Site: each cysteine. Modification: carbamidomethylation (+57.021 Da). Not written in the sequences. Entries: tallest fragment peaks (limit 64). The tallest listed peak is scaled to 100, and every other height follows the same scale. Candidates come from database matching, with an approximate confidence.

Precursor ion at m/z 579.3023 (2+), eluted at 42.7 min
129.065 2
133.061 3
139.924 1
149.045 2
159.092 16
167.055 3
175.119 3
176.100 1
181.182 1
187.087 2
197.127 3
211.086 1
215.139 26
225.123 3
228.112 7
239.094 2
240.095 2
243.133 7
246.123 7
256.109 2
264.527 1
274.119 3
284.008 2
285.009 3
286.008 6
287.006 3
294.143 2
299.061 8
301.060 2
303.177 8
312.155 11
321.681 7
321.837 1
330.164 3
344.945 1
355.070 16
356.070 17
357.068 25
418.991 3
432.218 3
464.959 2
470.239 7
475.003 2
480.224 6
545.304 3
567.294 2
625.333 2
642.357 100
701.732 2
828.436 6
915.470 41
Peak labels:
175.119 → y1 +R
303.177 → y2 +Q
432.218 → y3 +E
545.304 → y4 +L
642.357 → y5 +P
321.681 → y5++
828.436 → y6 +W
915.470 → y7 +S
243.133 → b2 +EI
330.164 → b3 +S
625.333 → y5-NH3
225.123 → b2-H2O
312.155 → b3-H2O
215.139 → a2
246.123 → SW-CO internal
256.109 → SW-H2O internal
274.119 → SW internal
159.092 → W immonium
Possible identities: {"EISWPLEQR": "99%"}
Mods: none | Elemental formula: C52H80N14O16 | Error: +2.0 ppm | Bond coverage: 7 of 8 | Residues the ladder does not order: E1-I2

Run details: Organism of origin: Homo sapiens. The fragments were produced by HCD.